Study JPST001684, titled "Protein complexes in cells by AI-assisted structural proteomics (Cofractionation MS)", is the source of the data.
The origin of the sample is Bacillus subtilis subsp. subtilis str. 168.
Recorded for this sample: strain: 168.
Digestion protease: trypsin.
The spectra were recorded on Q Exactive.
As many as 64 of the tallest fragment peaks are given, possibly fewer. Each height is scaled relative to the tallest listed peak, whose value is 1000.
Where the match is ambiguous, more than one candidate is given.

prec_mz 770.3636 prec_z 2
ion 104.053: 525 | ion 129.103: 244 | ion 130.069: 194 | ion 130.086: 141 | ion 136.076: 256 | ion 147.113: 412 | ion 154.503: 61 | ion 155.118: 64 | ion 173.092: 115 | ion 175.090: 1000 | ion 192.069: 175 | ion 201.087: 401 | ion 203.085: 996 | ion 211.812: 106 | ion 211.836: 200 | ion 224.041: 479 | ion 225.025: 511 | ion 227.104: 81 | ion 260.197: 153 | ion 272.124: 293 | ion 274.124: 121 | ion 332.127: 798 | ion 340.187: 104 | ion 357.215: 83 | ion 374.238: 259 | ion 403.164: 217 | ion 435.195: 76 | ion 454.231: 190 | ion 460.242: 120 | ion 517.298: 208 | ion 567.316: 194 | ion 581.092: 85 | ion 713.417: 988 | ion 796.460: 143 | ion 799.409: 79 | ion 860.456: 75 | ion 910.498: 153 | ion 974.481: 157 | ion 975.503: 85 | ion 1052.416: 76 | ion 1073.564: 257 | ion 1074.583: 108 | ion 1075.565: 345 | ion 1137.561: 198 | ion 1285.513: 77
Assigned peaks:
y1 +K: 147.113
y2 +I: 260.197
y3 +N: 374.238
y4 +E[Methyl]: 517.298
y6 +PV: 713.417
y6^2+: 357.215
y7 +M[Oxidation]: 860.456
y9 +YN: 1137.561
b2 +MA: 203.085
b3 +E: 332.127
b4 +A: 403.164
y1-18: 129.103
y1-17: 130.086
y7-64: 796.460
y8-64: 910.498
y9-64: 1073.564
a2: 175.090
internal AE-28: 173.092
internal AE: 201.087
internal AEA: 272.124
internal PVE[Methyl]: 340.187
internal PVE[Methyl]N: 454.231
internal PVE[Methyl]NI: 567.316
imm(M): 104.053
imm(Y): 136.076
Call: MAEAYNM[Oxidation]PVE[Methyl]NIK, 0.90
Modifications: oxidation on M7 and methylation on E10; Share of listed intensity explained: 72%; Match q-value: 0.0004; Measured neutral mass: 1538.713 Da; Residues the ladder does not order: M1-A2, Y5-N6, P8-V9